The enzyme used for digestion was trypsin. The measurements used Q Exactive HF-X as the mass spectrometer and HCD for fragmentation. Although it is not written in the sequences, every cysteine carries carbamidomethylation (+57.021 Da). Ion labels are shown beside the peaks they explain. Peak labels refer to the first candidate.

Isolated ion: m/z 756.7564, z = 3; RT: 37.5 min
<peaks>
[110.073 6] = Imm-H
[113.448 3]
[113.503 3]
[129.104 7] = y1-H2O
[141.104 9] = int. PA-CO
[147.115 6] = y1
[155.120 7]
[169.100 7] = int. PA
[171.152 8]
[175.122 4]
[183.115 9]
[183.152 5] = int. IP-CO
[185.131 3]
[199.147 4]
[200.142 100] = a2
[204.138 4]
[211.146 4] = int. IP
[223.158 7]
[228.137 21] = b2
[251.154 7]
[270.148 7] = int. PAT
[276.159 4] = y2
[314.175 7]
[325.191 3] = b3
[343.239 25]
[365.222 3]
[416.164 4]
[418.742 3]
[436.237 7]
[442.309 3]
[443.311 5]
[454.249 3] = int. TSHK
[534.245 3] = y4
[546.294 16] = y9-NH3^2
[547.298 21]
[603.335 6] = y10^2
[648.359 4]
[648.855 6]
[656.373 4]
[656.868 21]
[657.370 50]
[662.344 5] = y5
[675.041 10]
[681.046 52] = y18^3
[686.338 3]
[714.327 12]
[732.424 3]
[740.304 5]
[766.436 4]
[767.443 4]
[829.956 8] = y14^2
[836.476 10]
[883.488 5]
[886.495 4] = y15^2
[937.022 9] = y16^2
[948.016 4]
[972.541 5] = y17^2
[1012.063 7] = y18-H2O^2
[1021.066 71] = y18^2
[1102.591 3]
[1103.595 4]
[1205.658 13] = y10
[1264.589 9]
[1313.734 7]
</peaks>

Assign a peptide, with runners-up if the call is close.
{"NIPATITSHKPGYLIKEEEK": "confident"}